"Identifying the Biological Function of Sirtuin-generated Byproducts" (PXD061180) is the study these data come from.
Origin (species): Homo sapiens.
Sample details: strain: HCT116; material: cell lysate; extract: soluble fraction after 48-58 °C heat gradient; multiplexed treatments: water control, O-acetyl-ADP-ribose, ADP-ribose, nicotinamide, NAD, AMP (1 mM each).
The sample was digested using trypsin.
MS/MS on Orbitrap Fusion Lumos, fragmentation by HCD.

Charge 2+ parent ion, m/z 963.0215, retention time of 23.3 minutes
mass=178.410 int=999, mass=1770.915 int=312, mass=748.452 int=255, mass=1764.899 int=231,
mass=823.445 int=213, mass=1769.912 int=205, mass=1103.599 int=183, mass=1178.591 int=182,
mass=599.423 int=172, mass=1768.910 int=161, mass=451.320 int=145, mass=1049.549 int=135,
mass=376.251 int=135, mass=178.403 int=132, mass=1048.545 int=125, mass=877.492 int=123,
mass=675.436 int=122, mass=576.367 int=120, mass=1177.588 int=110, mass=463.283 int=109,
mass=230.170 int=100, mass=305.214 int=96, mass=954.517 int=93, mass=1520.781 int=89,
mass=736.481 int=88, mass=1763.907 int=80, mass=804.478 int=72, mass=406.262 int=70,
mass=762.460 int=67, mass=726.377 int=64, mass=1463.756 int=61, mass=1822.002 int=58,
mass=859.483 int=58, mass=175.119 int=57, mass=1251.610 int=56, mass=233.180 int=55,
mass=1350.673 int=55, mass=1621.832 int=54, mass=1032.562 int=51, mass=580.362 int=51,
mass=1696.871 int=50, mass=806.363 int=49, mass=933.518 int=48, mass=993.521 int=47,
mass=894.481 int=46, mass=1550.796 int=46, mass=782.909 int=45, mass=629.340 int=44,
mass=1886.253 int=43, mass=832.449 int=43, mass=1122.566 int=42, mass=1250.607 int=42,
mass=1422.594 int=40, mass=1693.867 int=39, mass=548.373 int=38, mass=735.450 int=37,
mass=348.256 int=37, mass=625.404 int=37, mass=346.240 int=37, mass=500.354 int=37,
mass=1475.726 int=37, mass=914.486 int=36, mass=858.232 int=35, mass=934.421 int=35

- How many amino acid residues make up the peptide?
  A total of 12 residues.

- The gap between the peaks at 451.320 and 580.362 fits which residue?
  Gap 129.042: glutamate (E), residue mass 129.043.

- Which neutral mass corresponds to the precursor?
  1924.028 Da, the result of (m/z minus 1.00728) times 2.

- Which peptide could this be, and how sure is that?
  [TMTpro]-ASLVEEDEPAEK[TMTpro]
Estimated confidence: 0.99

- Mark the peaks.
  y1 = 451.32, y2 = 580.36, y4 = 748.45, y5 = 877.49, y8 = 1250.61, b1 = 376.25, b2 = 463.28, b3 = 576.37, b4 = 675.44, b5 = 804.48, b6 = 933.52, b7 = 1048.55, b8 = 1177.59, y5-H2O = 859.48, a1 = 348.26, a3 = 548.37, whole tag = 305.21, b7 isotope = 1049.55, y8 isotope = 1251.61
Probably mixed in: [TMTpro]-TGPSGQSLAPPPPPYR (2+), giving y1 = 175.12, y5 = 629.34, y7 = 823.45, b6 = 832.45, y8 = 894.48, b8 = 1032.56, b9 = 1103.60, y14 = 1463.76, y15 = 1520.78